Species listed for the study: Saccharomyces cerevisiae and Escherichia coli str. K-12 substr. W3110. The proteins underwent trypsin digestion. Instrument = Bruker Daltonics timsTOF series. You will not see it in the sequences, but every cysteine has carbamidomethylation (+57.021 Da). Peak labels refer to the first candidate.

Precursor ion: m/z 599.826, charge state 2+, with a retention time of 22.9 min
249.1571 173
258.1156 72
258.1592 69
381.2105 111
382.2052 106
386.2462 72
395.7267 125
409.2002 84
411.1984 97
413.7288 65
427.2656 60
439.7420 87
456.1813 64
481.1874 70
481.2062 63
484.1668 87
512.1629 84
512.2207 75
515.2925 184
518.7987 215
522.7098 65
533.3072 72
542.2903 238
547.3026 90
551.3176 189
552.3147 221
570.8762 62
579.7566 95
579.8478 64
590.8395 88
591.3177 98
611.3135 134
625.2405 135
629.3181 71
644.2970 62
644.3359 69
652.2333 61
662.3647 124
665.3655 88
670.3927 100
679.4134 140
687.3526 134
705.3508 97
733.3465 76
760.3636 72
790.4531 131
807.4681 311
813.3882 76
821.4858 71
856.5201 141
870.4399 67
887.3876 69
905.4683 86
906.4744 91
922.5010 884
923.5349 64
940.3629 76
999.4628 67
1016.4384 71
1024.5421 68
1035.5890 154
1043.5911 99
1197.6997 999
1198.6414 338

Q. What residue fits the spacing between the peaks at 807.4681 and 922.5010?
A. Peak-to-peak difference 115.0329; matches aspartate (D), residue mass 115.0269.

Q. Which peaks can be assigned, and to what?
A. 922.50 = y8; 1198.64 = precursor; 807.47 = y7; 551.32 = y5; 249.16 = a2; 1035.59 = y9; 679.41 = y6; 687.35 = b6-18; 790.45 = y7-17; 395.73 = y7-17^2; 381.21 = y3; 591.32 = precursor-17^2; 705.35 = b6; 906.47 = b8 isotope; 905.47 = b8; 533.31 = y5-18; 427.27 = internal-QKGI

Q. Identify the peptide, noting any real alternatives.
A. YLDQKGISFK [almost certain]

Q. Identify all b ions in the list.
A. b6 and b8.

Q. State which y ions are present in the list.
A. y3, y5, y6, y7, y8 and y9.